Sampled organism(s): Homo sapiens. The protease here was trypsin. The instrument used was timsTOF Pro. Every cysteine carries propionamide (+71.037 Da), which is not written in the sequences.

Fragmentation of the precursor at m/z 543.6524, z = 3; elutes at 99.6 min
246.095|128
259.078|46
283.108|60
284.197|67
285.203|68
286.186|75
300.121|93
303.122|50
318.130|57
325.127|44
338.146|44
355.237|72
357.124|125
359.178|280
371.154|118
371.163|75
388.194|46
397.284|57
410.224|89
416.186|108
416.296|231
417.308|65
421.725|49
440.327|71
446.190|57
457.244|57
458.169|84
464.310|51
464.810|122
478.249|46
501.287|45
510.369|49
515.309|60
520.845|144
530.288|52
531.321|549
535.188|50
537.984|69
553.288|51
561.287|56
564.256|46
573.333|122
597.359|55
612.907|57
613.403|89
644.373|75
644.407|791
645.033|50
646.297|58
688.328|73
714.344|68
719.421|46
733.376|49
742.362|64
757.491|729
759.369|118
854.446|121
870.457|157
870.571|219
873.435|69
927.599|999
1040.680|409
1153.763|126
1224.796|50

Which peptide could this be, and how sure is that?
#1 TECALLGLLLDLKR	99%

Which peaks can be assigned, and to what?
284.20: LLG internal | 285.20: y2-H2O | 286.19: y2-NH3 | 416.30: y3 | 458.17: b4-H2O | 464.31: y8++ | 520.85: y9++ | 531.32: y4 | 537.98: precursor-NH3+++ | 612.91: y11++ | 644.41: y5 | 757.49: y6 | 759.37: b7 | 854.45: b8-H2O | 870.57: y7 | 927.60: y8 | 1040.68: y9 | 1153.76: y10 | 1224.80: y11

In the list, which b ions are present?
b7.